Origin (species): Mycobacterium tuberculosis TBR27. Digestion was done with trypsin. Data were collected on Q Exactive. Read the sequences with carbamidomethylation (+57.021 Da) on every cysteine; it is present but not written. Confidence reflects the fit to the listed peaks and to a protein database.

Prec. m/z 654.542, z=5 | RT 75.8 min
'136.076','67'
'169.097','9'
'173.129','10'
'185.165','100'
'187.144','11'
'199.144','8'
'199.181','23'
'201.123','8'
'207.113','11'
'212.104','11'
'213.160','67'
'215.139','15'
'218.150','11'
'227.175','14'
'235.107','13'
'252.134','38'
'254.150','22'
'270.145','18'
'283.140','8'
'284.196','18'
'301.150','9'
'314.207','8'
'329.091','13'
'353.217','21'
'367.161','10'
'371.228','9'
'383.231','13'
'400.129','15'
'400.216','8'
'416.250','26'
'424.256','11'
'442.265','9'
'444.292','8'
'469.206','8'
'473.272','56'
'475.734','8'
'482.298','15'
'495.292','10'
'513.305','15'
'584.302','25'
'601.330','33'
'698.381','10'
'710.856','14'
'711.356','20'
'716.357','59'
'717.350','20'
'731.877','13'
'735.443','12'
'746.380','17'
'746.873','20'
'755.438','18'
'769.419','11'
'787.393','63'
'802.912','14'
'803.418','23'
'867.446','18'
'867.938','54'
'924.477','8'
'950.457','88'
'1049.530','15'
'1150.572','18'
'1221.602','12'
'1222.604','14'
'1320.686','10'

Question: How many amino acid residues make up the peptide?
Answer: 34 amino acid residues.

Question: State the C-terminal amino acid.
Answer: K (lysine).

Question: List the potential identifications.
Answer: VIASAAANAQNNGGLDPATLVVATVYADQGPTAK
ID confidence: 99%
Other contenders: none found

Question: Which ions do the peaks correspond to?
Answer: y2+ at 218.15 | y4+ at 416.25 | y5+ at 473.27 | y6+ at 601.33 | y7+ at 716.36 | y8+ at 787.39 | y9+ at 950.46 | y9++ at 475.73 | y10+ at 1049.53 | y11+ at 1150.57 | y12+ at 1221.60 | y13+ at 1320.69 | b2+ at 213.16 | b3+ at 284.20 | b4+ at 371.23 | b5+ at 442.27 | b6+ at 513.31 | b8+ at 698.38 | b9+ at 769.42 | y2-NH3+ at 201.12 | y6-NH3+ at 584.30 | b4-H2O+ at 353.22 | b5-H2O+ at 424.26 | b6-H2O+ at 495.29 | a2+ at 185.17 | int(PA) at 169.10 | int(TL-CO) at 187.14 | int(VV) at 199.14 | int(YA-CO) at 207.11 | int(TL) at 215.14 | int(YA) at 235.11 | int(PAT-H2O) at 252.13 | int(PAT) at 270.15 | int(QGP) at 283.14 | int(ASAA) at 301.15 | int(TLV) at 314.21 | int(PATL) at 383.23 | int(PATLV) at 482.30 | immonium Y at 136.08 | y7+ isotope at 717.35 | y12+ isotope at 1222.60

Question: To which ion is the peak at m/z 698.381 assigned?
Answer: The ion at m/z 698.381 is b8+, corresponding to the first 8 residues (VIASAAAN), charge 1+.

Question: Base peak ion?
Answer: At m/z 185.165 the ion is a2+, which denotes the first 2 residues (VI), charge 1+, minus CO.